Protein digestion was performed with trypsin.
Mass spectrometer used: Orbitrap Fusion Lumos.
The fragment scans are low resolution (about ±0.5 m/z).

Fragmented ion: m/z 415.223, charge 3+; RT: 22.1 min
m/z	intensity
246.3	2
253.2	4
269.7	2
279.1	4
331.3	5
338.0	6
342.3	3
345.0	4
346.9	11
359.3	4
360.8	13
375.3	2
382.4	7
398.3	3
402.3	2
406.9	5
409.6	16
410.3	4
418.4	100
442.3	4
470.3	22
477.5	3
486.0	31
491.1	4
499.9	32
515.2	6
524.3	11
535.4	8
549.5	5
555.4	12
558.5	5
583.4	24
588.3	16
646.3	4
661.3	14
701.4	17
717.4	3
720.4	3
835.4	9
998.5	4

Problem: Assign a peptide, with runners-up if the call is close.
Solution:
- ARNQLHDYVK: confident

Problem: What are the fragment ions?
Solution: y2 246.3 | y5^2+ 331.3 | b3 342.3 | b6^2+ 360.8 | b7^2+ 418.4 | a4 442.3 | b4 470.3 | b8^2+ 499.9 | y4 524.3 | b9^2+ 549.5 | a5 555.4 | b5 583.4 | y5 661.3 | b6 720.4 | b7 835.4 | b8 998.5